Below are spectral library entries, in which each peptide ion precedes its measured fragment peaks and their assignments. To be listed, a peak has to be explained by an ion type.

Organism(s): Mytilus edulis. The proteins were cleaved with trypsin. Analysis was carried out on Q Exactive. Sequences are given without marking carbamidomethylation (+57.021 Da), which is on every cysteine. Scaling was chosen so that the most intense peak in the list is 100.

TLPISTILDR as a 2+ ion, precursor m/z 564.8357
86.0966 / 72 = immonium L/I
88.0395 / 4 = immonium D
175.1183 / 27 = y1
183.1486 / 73 = int LP-28
187.1434 / 63 = a2
197.1272 / 8 = b2-18
201.1215 / 4 = int IS
211.1434 / 20 = int LP
215.1379 / 10 = b2
294.1799 / 3 = b3-18
298.1747 / 6 = int PIS
403.2275 / 5 = y3
457.7680 / 15 = y8^2
516.3133 / 7 = y4
617.3597 / 12 = y5
686.3790 / 4 = y6-18
704.3911 / 100 = y6
817.4753 / 24 = y7
896.5096 / 3 = y8-18
914.5282 / 57 = y8
Posterior probability: 0.99

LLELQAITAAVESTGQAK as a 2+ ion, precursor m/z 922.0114
129.1016 / 8 = y1-18
147.1120 / 7 = y1
171.1118 / 8 = int AV
173.0903 / 5 = int TA
199.1795 / 44 = a2
201.1224 / 16 = y2-17
225.1219 / 12 = int LE-18
227.1751 / 53 = b2
229.1177 / 8 = int VE
242.1490 / 10 = int LQ
243.1318 / 27 = int LE
300.1540 / 7 = int AVE
313.1854 / 10 = int LQA
353.1815 / 11 = int ELQ-18
356.2158 / 47 = b3
371.1924 / 7 = int ELQ
403.2280 / 13 = y4
469.3002 / 8 = b4
504.2740 / 12 = y5
591.3051 / 36 = y6
668.3946 / 14 = b6
720.3495 / 32 = y7
819.4127 / 32 = y8
890.4475 / 35 = y9
961.4841 / 33 = y10
1062.5375 / 100 = y11
1246.6686 / 40 = y13
1357.6940 / 17 = y14-17
1374.7145 / 14 = y14
Posterior probability: 0.99